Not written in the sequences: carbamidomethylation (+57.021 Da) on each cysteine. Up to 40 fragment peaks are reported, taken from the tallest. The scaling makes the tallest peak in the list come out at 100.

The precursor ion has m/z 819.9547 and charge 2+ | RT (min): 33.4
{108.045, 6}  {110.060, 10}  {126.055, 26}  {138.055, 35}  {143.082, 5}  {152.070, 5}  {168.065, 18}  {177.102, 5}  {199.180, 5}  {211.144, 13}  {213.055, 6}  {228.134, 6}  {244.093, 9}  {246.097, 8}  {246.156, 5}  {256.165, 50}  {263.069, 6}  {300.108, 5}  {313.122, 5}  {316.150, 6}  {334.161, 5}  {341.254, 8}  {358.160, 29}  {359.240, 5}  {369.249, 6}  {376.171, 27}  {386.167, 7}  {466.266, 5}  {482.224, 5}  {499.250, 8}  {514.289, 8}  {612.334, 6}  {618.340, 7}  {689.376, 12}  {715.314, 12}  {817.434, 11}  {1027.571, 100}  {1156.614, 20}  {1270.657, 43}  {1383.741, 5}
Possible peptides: {"AALINEPIQACVIAR": 0.99}
Molecular formula: C71H123N21O21S; Monoisotopic mass: 1637.8923 Da; Precursor mass error: +1.5 ppm; Bond coverage: 10 of 14; Source protein: LPS-assembly protein LptD (lptD, Q5ZYR4)
Identified fragments: 1027.571 y9 | 256.165 b3 | 1270.657 y11 | 1156.614 y10 | 211.144 int PI | 689.376 y6 | 817.434 y7 | 244.093 int NE | 341.254 a4 | 514.289 y9++ | 618.340 y5 | 612.334 b6 | 228.134 int IN | 369.249 b4 | 359.240 y3 | 466.266 b5-NH3 | 246.156 y2 | 1383.741 y12 | 143.082 b2

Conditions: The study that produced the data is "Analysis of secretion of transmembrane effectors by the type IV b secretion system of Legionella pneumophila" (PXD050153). Material from Legionella pneumophila was analysed. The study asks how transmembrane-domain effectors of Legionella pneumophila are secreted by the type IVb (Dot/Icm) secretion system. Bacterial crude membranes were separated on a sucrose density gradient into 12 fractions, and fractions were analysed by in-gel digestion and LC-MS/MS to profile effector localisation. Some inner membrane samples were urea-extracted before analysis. Enzyme: trypsin. Data were collected with HCD fragmentation on Q Exactive.